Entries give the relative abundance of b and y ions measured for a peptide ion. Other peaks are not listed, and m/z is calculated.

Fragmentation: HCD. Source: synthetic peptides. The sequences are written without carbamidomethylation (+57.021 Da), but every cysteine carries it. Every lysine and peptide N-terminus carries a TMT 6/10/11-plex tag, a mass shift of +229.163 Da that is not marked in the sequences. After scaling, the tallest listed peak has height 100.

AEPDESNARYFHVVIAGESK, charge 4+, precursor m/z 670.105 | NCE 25
615.642 [100] = b14+++
649.372 [79] = y4
582.620 [71] = b13+++
653.337 [57] = b15+++
677.016 [50] = b16+++
720.409 [50] = y5
549.597 [43] = b12+++
833.493 [36] = y6
823.892 [29] = b12++
463.308 [21] = y2
739.038 [21] = b18+++
376.276 [14] = y1
592.350 [14] = y3
696.023 [14] = b17+++
873.426 [14] = b13++
922.960 [14] = b14++
642.330 [7] = b4
755.362 [7] = b11++
768.048 [7] = b19+++
932.561 [7] = y7

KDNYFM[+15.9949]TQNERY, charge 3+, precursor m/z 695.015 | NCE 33
351.731 [100] = b2++
563.818 [35] = b5++
490.284 [30] = b4++
408.753 [21] = b3++
338.182 [17] = y2
709.326 [13] = y5
810.374 [12] = y6
637.336 [11] = b6++
182.081 [7] = y1
581.268 [5] = y4
687.860 [5] = b7++
751.889 [5] = b8++
294.218 [4] = b1++
957.409 [4] = y7
1381.584 [4] = y10
467.225 [3] = y3
702.455 [3] = b2
873.432 [3] = b10++
808.911 [2] = b9++
816.498 [2] = b3
1104.478 [2] = y8

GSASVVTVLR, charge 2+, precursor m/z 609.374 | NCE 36
175.119 [100] = y1
730.430 [49] = b6
631.361 [46] = b5
831.477 [32] = b7
532.293 [19] = b4
930.546 [11] = b8
931.557 [10] = y9
844.525 [7] = y8
773.488 [6] = y7
287.192 [4] = b1
288.203 [4] = y2
374.224 [4] = b2
445.261 [4] = b3
686.456 [3] = y6
387.271 [2] = y3

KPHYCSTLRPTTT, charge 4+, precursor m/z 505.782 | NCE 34
411.274 [100] = b3++
876.479 [20] = y8
492.805 [18] = b4++
120.066 [15] = y1
634.354 [15] = b12+++
600.671 [14] = b11+++
688.399 [10] = y6
382.216 [9] = b5+++
1036.509 [9] = y9
294.218 [7] = b1++
534.638 [7] = b9+++
789.446 [7] = y7
274.518 [6] = b3+++
342.744 [5] = b2++
572.820 [5] = b5++
575.315 [4] = y5
587.428 [4] = b1
616.337 [4] = b6++
419.214 [3] = y4
666.860 [3] = b7++
221.113 [2] = y2
328.873 [2] = b4+++

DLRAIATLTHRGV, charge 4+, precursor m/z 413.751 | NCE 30
485.798 [100] = b7++
569.315 [81] = y5
345.197 [78] = b1
468.268 [77] = y4
435.274 [72] = b6++
399.755 [41] = b5++
234.638 [30] = y4++
542.340 [25] = b8++
285.161 [21] = y5++
331.209 [21] = y3
343.213 [15] = b4++
307.695 [13] = b3++
682.399 [8] = y6
436.602 [7] = y12+++
783.447 [5] = y7
341.703 [3] = y6++
458.281 [3] = b2

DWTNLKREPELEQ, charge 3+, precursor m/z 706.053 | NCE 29
345.197 [100] = b1
147.076 [50] = y1

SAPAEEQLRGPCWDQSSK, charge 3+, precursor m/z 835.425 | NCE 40
317.202 [100] = b1
388.239 [76] = b2
678.398 [46] = y4
685.372 [39] = b5
376.276 [34] = y1
550.340 [32] = y3
556.329 [27] = b4
463.308 [26] = y2
814.414 [26] = b6
793.425 [21] = y5
942.473 [21] = b7
913.938 [16] = b14++
1293.609 [12] = y9
1059.018 [11] = y16++
979.505 [10] = y6
606.333 [9] = b9++
1055.557 [8] = b8
1139.535 [6] = y7
1236.588 [6] = y8
485.292 [5] = b3
845.930 [5] = y12++
910.452 [5] = y13++
1094.536 [5] = y17++
725.359 [3] = y10++
763.385 [3] = b12++
781.901 [3] = y11++
1010.491 [3] = y15++
634.843 [2] = b10++
974.973 [2] = y14++
618.798 [1] = y8++
856.425 [1] = b13++
977.968 [1] = b15++
1211.658 [1] = b9

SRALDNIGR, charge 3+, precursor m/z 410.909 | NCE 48
175.119 [100] = y1
386.729 [98] = b5++
459.267 [52] = y4
237.155 [51] = b2++
232.140 [50] = y2
443.751 [34] = b6++
317.202 [24] = b1
574.294 [24] = y5
345.224 [22] = y3
758.416 [12] = y7
272.674 [9] = b3++
687.378 [8] = y6
329.216 [5] = b4++
657.424 [5] = b4
772.451 [5] = b5
473.303 [4] = b2
886.494 [3] = b6